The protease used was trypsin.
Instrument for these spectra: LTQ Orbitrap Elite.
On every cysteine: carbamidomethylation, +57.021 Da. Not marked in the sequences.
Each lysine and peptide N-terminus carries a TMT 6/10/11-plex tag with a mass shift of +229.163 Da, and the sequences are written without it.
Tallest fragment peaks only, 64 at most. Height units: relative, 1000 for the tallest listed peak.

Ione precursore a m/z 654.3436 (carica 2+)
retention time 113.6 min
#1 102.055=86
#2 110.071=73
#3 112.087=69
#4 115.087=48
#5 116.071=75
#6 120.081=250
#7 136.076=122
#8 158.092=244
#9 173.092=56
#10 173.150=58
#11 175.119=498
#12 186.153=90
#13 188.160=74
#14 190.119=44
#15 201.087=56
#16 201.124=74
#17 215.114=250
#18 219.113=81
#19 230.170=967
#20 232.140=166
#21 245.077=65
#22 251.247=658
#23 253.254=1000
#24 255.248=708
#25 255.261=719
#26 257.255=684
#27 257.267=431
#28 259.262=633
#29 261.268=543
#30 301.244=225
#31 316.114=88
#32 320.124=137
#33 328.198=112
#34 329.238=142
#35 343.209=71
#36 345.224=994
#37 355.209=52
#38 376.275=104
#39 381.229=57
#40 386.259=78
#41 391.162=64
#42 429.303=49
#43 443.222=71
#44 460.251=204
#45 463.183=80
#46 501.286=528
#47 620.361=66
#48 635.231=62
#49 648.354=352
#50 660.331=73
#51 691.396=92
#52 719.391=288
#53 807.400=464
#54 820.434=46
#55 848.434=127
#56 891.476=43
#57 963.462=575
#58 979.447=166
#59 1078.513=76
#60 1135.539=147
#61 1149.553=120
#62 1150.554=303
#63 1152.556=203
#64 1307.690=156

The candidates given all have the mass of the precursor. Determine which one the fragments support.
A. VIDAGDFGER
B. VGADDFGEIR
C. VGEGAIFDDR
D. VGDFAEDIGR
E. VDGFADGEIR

VGDFAEDIGR, labeled D. Count the b and y ions that match: 3 for A, 4 for B, 4 for C, 14 for D and 8 for E.

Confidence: 0.99
Ion assignments: y1 175.119; y2 232.140; y3 345.224; y4 460.251; y6 660.331; y7 807.400; y9 979.447; b1 329.238; b2 386.259; b3 501.286; b4 648.354; b5 719.391; b6 848.434; b7 963.462; y1-17 158.092; y2-17 215.114; y3-17 328.198; y4-17 443.222; a1 301.244; a4 620.361; a5 691.396; a6 820.434; internal AED 316.114; internal GDF 320.124; internal GDFA 391.162; internal DFAE 463.183; E immonium 102.055; R-17 immonium 112.087; F immonium 120.081; intact tag 230.170